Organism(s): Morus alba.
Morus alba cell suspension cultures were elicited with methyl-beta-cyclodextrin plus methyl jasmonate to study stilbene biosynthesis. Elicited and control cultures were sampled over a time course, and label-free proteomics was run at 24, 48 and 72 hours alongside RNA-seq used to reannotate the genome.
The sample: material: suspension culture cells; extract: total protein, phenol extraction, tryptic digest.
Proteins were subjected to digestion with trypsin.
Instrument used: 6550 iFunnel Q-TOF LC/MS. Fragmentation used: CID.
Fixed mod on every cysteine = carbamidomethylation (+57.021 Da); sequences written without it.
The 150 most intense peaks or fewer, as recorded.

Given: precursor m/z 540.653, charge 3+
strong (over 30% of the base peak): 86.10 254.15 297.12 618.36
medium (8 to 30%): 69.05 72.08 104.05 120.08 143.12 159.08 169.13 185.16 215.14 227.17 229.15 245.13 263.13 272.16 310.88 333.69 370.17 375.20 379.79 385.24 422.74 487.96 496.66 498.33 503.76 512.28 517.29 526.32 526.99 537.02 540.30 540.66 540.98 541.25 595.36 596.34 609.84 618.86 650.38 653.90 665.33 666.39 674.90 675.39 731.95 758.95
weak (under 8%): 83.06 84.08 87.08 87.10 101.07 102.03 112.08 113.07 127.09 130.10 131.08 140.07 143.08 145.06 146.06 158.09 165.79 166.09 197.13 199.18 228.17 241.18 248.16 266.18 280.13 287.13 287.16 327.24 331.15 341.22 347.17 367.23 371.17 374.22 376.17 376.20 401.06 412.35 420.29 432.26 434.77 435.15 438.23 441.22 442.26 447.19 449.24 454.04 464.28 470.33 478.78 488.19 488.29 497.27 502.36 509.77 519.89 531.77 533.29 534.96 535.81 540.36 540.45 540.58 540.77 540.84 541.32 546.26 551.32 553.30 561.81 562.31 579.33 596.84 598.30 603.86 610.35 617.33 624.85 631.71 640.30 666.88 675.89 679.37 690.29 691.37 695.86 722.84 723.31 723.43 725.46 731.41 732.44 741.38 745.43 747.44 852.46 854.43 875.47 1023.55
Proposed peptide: ASILIVK(carb)DAAPHLTK
Probability: 85%
Theoretical neutral mass: 1618.9406 Da; Bond coverage: 10 of 14; Measured neutral mass: 1618.937 Da; Residues the ladder does not order: A1-S2, P11-L13, T14-K15
Fragment assignments: imm L/I 86.10, y11 2+ 618.36, b3-H2O 254.15, y12 2+ 674.90, y12 2+ iso1 675.39, y9 2+ 512.28, prec 3+ 540.66, b3 272.16, imm V 72.08, y9-NH3 2+ 503.76, y11 2+ iso1 618.86, b5 498.33, b2 159.08, b4 385.24, y11-NH3 2+ 609.84, y13 3+ 487.96, y5 595.36, y6 666.39, y10 2+ 561.81, y10-NH3 2+ 553.30, b8 2+ 442.26, y11-NH3 2+ iso1 610.35, y8 852.46, b4-H2O 367.23, y9 1023.55, y2 248.16, y12 2+ iso2 675.89, a5 470.33